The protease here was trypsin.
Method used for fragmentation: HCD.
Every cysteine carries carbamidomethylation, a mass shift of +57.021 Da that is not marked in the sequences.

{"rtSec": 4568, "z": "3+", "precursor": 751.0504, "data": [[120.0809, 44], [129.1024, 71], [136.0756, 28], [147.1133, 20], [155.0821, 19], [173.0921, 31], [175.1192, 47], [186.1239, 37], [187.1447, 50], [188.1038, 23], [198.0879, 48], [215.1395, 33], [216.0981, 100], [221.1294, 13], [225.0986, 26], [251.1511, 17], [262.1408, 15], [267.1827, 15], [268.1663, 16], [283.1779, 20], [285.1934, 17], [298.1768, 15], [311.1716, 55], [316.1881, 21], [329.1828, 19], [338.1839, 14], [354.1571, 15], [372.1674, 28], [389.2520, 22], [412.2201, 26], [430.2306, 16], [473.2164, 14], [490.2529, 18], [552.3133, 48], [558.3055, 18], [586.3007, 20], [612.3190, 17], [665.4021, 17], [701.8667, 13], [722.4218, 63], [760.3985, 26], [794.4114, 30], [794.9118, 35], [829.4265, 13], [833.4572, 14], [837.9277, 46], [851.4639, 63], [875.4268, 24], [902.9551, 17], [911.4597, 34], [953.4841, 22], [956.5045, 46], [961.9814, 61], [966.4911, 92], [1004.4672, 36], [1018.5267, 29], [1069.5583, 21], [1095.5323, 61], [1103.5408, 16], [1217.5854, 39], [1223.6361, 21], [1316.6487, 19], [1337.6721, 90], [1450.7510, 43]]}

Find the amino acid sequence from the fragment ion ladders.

With m/z 751.0504 and charge 3+, the precursor has a neutral mass of 2250.129 Da.

y series, read from the C-terminus, beginning at water plus a proton (19.018):
y1 175.1192: +156.1014 = R
y3 389.2520: +214.1328 = a gap that could be L/I + T
y4 552.3133: +163.0613 = Y
y5 665.4021: +113.0888 = L/I
y6 722.4218: +57.0197 = G
y7 851.4639: +129.0421 = E
y8 966.4911: +115.0272 = D
y9 1095.5323: +129.0412 = E
y10 1223.6361: +128.1038 = K
y11 1337.6721: +114.0360 = N
y12 1450.7510: +113.0789 = L/I
The whole peptide (MH+) lies 800.39 above the last y ion, matching a stretch that the mass alone does not identify

The b ions, taken from the N-terminus, build up from a proton (1.007):
b2 216.0981: +215.0908 = a gap that could be N + T, or Q + S
b3 329.1828: +113.0847 = L/I
b4 430.2306: +101.0478 = T

From b 430.2306, y 1450.7510 and the neutral mass: 371.16 = a stretch that the mass alone does not identify

Partial sequence: [215.0908]LT[371.16]LNKEDEGLY[214.1328]R. Read L as L or I.

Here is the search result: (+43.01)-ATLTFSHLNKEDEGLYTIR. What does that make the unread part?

215.0908 = (+43.01)-AT (calculated 215.091)
371.16 = FSH (calculated 371.159)
214.1328 = TI (calculated 214.132)
The peptide's calculated mass is 2250.128 Da.

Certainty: very strong
Fragment matches: y1 at 175.1192, y3 at 389.2520, y4 at 552.3133, y5 at 665.4021, y6 at 722.4218, y7 at 851.4639, y8 at 966.4911, y9 at 1095.5323, y10 at 1223.6361, y10++ at 612.3190, y11 at 1337.6721, y12 at 1450.7510, y13++ at 794.4114, y14++ at 837.9277, y15++ at 911.4597, y16++ at 961.9814, y17++ at 1018.5267, b2 at 216.0981, b3 at 329.1828, b4 at 430.2306, y3-H2O++ at 186.1239, y7-H2O at 833.4572, y15-NH3++ at 902.9551, b2-H2O at 198.0879, b3-H2O at 311.1716, b4-H2O at 412.2201, a2 at 188.1038, internal TL-CO at 187.1447, internal TL at 215.1395, internal SH at 225.0986, internal HL at 251.1511, internal TLT-H2O at 298.1768, internal TLT at 316.1881, internal SHL at 338.1839, internal FSH-H2O at 354.1571, internal FSH at 372.1674, internal TFSH at 473.2164, imm F at 120.0809, imm Y at 136.0756, y13++ M+1 at 794.9118